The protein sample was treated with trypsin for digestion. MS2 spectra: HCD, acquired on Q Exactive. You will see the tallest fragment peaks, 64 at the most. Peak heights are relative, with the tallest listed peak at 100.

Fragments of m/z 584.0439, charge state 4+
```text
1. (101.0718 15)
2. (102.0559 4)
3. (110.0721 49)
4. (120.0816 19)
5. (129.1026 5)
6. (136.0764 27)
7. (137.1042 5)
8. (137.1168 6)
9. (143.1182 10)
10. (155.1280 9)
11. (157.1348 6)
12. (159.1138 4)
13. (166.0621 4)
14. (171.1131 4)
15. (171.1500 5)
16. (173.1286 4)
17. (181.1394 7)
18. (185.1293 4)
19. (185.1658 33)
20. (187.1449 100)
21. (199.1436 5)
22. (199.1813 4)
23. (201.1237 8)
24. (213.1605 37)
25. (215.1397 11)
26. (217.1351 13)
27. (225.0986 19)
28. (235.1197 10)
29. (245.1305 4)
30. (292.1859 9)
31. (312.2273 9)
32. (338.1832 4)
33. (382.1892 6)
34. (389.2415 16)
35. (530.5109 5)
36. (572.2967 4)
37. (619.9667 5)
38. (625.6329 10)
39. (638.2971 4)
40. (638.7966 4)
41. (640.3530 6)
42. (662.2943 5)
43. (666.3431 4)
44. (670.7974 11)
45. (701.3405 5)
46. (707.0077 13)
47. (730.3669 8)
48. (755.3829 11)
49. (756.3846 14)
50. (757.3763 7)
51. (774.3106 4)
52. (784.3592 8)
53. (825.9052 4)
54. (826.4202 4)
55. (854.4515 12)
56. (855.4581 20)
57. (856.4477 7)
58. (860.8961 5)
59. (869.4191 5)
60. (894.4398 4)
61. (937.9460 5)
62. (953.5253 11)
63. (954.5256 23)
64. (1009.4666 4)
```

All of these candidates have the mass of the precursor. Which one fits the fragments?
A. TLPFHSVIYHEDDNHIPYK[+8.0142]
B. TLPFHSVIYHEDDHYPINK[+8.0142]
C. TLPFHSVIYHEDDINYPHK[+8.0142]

C

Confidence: confident
Ions assigned:
immonium E 102.0559
immonium H 110.0721
immonium F 120.0816
immonium Y 136.0764
y1-H2O 137.1168
y1 155.1280
VI-CO internal 185.1658
a2 187.1449
VI internal 213.1605
b2 215.1397
PF-CO internal 217.1351
HS internal 225.0986
PH internal 235.1197
PF internal 245.1305
y2 292.1859
PFH internal 382.1892
y3 389.2415
y17++++ 530.5109
y15+++ 625.6329
y10++ 638.2971
y10++ isotope 638.7966
y5 666.3431
y17+++ 707.0077
y13++ 825.9052
y14-NH3++ 860.8961
y14++ 869.4191
y7 894.4398
y15++ 937.9460
y8 1009.4666